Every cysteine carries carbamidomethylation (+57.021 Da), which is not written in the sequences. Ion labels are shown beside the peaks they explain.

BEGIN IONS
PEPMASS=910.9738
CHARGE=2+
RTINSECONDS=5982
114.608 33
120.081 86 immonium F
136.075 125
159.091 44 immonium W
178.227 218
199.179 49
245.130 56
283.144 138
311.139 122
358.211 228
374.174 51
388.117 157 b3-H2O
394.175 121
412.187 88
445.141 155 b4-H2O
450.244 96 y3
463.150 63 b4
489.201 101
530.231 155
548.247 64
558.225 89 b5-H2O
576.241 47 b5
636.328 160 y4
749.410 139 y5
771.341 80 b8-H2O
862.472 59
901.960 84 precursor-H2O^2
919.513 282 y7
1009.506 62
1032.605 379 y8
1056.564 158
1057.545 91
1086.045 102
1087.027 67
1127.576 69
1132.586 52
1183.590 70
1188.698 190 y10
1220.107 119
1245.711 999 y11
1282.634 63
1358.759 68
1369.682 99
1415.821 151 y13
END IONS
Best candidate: EEM[Oxidation]GIGGVLGLLWFQR (0.99)
Modified residues: oxidation on M3
Chemical formula: C83H129N21O23S
Calculated mass: 1819.9291 Da
Intensity explained: 55%
Bond coverage: 9 of 15
Neutral mass: 1819.933 Da
Residues the ladder does not order: E1-M3, G7-V8, G10-L11, F14-R16

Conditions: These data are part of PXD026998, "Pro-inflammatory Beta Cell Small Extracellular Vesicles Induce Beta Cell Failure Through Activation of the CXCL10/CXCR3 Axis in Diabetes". The sample comes from Mus musculus. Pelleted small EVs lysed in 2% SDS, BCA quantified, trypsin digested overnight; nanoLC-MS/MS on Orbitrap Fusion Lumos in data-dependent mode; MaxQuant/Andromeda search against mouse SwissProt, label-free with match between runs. The sample: strain: MIN6; material: small extracellular vesicles from beta cells. Proteins were proteolysed with trypsin. Mass spectrometer: Orbitrap Fusion Lumos. Fragmentation method: HCD.